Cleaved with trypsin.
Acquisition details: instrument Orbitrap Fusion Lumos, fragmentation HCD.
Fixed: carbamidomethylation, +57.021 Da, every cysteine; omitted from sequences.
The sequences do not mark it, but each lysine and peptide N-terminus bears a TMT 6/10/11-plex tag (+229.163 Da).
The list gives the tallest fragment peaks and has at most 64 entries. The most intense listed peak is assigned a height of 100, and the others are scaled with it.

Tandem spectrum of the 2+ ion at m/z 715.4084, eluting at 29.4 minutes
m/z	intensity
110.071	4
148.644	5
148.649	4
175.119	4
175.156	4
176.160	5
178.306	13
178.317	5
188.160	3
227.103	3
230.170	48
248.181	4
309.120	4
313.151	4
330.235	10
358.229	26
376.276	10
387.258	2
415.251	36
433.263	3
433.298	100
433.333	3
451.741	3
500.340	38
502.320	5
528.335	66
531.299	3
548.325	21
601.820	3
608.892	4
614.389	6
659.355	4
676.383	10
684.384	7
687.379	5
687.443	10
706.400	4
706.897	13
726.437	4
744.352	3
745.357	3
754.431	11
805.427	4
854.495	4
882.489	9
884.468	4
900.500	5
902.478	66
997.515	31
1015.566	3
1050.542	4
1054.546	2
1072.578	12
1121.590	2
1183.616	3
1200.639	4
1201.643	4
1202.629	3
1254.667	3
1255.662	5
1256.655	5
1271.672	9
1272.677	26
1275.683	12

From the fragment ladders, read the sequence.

With m/z 715.4084 and charge 2+, the precursor has a neutral mass of 1428.802 Da.

y ions in order from the C-terminus, measured from water plus a proton (19.018):
y1 376.276: +357.258 = K(+229.16)
y2 433.298: +57.022 = G
y3 548.325: +115.027 = a mass that would fit D
y4 676.383: +128.058 = Q
y5 805.427: +129.044 = E
y6 902.478: +97.051 = P
y7 1015.566: +113.088 = L/I
y8 1072.578: +57.012 = G
Intact peptide (MH+) less the final y ion: 357.23 = Q with the terminal +229.16

b ions in order from the N-terminus, measured from a proton (1.007):
b1 358.229: +357.222 = Q with the terminal +229.16
b2 415.251: +57.022 = G
b3 528.335: +113.084 = L/I
b5 754.431: +226.096 = tentatively E + P, order unknown
b6 882.489: +128.058 = Q
b7 997.515: +115.026 = a mass that would fit D
b8 1054.546: +57.031 = G
From: last b ion; to: whole peptide (MH+ - H2O); difference: 357.25 = K(+229.16)

These steps get as far as QGLPEQ(115.026 Da)GK, leaving the gaps open. L is written for L/I.

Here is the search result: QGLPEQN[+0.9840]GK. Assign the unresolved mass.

N[+0.9840] weighs 115.027, for the gap of 115.026.
Calculated mass 1428.798 Da; observed 1428.802 Da.

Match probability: 0.99
Fragment assignments:
- 433.298: y2
- 902.478: y6
- 528.335: b3
- 230.170: tag ion
- 500.340: a3
- 415.251: b2
- 997.515: b7
- 358.229: b1
- 548.325: y3
- 706.897: precursor-NH3++
- 1072.578: y8
- 754.431: b5
- 376.276: y1
- 330.235: a1
- 676.383: y4
- 882.489: b6
- 706.400: precursor-H2O++
- 884.468: y6-H2O
- 726.437: a5
- 805.427: y5
- 659.355: y4-NH3
- 854.495: a6
- 1015.566: y7
- 227.103: int(PE)
- 531.299: y3-NH3
- 451.741: y6++
- 387.258: a2
- 1054.546: b8